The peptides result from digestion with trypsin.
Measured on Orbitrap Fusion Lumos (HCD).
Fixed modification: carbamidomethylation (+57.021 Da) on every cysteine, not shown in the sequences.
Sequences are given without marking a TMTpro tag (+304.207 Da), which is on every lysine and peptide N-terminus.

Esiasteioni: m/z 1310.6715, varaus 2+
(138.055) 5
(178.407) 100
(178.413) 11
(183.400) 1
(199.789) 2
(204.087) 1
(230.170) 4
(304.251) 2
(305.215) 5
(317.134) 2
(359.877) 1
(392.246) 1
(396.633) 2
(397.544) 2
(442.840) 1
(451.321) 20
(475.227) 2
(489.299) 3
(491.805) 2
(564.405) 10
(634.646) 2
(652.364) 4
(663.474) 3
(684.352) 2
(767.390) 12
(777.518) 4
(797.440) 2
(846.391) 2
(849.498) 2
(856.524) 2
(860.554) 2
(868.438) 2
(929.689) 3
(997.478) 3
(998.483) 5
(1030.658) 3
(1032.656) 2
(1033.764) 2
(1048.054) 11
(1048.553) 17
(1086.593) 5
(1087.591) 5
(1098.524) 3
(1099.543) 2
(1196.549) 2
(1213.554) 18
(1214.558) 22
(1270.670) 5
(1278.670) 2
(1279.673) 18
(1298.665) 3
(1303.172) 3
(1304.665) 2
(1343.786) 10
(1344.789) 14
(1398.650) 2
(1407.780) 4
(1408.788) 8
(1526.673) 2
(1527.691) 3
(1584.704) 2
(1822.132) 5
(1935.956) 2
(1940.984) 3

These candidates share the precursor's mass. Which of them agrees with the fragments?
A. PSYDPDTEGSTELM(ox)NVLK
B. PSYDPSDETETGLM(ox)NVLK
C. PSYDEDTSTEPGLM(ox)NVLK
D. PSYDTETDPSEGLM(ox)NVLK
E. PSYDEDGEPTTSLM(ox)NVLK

D, namely PSYDTETDPSEGLM(ox)NVLK. Ion matches (b and y): 7 for A, 8 for B, 8 for C, 13 for D and 7 for E.

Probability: 0.99
Labelled peaks: 1214.558: b(8) isotope | 451.321: y(1) | 1213.554: b(8) | 1344.789: y(10)-CH4SO isotope | 767.390: b(4) | 564.405: y(2) | 1343.786: y(10)-CH4SO | 305.215: tag ion | 777.518: y(4) | 652.364: b(3) | 1407.780: y(10) | 489.299: b(2) | 663.474: y(3) | 1098.524: b(7) | 997.478: b(6) | 1030.658: y(7)-CH4SO | 868.438: b(5) | 860.554: y(5)-CH4SO | 1278.670: prec-CH4SO++ | 1526.673: b(11)